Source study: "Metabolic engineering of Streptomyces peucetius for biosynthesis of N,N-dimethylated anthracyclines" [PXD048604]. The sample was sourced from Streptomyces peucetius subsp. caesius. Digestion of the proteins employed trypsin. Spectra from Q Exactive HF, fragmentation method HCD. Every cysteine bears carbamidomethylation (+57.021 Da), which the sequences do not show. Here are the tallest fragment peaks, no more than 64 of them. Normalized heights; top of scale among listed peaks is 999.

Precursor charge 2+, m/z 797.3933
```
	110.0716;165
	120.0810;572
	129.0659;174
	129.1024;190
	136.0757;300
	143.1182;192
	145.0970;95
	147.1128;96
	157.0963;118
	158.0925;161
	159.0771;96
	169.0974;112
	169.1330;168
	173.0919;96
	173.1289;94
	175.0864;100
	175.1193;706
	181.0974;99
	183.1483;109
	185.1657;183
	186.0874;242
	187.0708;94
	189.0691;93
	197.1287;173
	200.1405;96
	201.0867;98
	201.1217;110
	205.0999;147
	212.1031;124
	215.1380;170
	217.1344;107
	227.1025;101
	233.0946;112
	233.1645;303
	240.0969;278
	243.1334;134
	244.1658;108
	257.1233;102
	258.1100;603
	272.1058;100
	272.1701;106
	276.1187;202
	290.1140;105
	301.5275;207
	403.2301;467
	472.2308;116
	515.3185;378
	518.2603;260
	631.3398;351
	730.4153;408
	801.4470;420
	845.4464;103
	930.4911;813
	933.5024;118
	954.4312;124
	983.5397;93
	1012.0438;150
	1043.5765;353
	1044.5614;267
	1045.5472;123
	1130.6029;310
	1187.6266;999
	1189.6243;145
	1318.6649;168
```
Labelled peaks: 175.1193 y1 | 403.2301 y3 | 518.2603 y4 | 631.3398 y5 | 730.4153 y6 | 801.4470 y7 | 930.4911 y8 | 1043.5765 y9 | 1130.6029 y10 | 1187.6266 y11 | 1318.6649 y12 | 276.1187 b3 | 158.0925 y1-NH3 | 258.1100 b3-H2O | 173.0919 internal-EA-CO | 173.1289 internal-SI-CO | 189.0691 internal-MG | 201.0867 internal-EA | 201.1217 internal-SI | 205.0999 internal-TM-CO | 215.1380 internal-IE-CO | 233.0946 internal-TM | 243.1334 internal-IE
Suggested sequence: SSTMGSIEAVLDLDR, firm, 99%
Theoretical neutral mass: 1592.7716 Da
Precursor error: +0.3 ppm
Backbone bonds with an ion: 11 of 14
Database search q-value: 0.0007
Source protein: Peptide chain release factor 2 (prfB, A0ABY6I5Y6)
Taxon: Streptomyces peucetius
Cleavage: one end was not made by the enzyme
Residues the ladder does not order: S1-T3, L13-D14